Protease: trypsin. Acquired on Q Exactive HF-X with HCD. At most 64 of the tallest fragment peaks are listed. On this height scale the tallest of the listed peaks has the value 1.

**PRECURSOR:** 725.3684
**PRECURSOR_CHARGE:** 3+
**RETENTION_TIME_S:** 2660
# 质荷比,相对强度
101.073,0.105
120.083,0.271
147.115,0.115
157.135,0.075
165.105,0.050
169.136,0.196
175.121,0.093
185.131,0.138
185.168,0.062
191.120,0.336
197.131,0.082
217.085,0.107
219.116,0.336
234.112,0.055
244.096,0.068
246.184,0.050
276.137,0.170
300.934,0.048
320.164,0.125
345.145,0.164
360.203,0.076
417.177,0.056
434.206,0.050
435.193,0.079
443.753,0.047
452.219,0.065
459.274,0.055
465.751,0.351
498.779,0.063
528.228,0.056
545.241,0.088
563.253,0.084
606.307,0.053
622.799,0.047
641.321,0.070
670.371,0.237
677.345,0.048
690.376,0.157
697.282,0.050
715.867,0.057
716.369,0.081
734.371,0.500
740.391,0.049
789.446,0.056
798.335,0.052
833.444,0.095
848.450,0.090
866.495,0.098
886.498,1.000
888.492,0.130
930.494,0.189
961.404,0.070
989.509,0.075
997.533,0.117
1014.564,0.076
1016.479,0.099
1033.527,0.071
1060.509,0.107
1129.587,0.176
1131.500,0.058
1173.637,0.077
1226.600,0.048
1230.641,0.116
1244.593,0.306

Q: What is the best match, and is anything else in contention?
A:
- IAVYTHDTDLDPVGAM(ox)VGQR	0.99

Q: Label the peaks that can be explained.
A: 175.121 (y1) | 360.203 (y3) | 459.274 (y4) | 606.307 (y5) | 677.345 (y6) | 734.371 (y7) | 833.444 (y8) | 930.494 (y9) | 465.751 (y9^2+) | 185.131 (b2) | 1016.479 (b9) | 1244.593 (b11) | 622.799 (b11^2+) | 670.371 (y7-64) | 866.495 (y9-64) | 157.135 (a2) | 101.073 (imm Q)
Another precursor seems to contribute: AFTDQPVSDEIVK [z=2] - 147.115 (y1) | 219.116 (b2) | 246.184 (y2) | 320.164 (b3) | 435.193 (b4) | 563.253 (b5) | 690.376 (y6) | 789.446 (y7) | 886.498 (y8) | 1014.564 (y9) | 1129.587 (y10) | 1230.641 (y11)